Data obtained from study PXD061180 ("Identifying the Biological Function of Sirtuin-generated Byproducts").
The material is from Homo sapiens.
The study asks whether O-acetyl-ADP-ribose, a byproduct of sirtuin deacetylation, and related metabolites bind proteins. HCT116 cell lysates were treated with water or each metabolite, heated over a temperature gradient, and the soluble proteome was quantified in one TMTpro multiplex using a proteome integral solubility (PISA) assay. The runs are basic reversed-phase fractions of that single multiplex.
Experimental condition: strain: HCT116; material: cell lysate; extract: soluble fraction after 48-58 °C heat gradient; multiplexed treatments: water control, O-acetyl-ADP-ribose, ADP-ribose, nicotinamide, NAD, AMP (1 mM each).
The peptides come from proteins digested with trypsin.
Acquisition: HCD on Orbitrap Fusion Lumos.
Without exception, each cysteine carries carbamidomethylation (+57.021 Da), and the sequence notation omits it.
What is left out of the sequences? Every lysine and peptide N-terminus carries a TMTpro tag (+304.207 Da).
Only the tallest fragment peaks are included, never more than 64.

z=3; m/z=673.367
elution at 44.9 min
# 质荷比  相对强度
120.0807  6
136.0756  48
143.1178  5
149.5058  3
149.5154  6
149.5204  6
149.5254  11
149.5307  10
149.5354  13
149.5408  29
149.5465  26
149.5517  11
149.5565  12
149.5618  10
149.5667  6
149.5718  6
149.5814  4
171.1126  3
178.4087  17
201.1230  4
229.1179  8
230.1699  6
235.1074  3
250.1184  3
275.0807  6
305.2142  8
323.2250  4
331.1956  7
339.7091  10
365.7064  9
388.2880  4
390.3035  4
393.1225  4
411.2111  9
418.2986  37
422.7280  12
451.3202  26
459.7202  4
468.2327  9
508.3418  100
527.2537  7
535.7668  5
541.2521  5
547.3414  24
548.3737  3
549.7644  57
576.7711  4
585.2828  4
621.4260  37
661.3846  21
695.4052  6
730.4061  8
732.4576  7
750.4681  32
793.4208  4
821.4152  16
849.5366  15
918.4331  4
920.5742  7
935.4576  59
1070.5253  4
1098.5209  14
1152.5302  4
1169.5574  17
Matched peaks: y1 +K (451.3202) | y2 +G (508.3418) | y3 +L (621.4260) | y4 +E (750.4681) | y5 +V (849.5366) | y6 +A (920.5742) | b1 +L (418.2986) | b2 +E (547.3414) | b3 +N (661.3846) | b4 +C (821.4152) | b5 +N (935.4576) | b6 +Y (1098.5209) | b7 +A (1169.5574) | y4-H2O (732.4576) | b5-NH3 (918.4331) | b7-NH3 (1152.5302) | a1 (390.3035) | a4 (793.4208) | a6 (1070.5253) | internal-AV-CO (143.1178) | internal-AV (171.1126) | internal-VE-CO (201.1230) | internal-VE (229.1179) | internal-YA (235.1074) | internal-NC (275.0807) | immonium Y (136.0756) | cleaved tag (305.2142)
Call: LENCNYAVELGK, 0.65; IENCNYAVELGK, 0.35
The sequence fits with Ile and with Leu.
Neutral mass: 2017.079 Da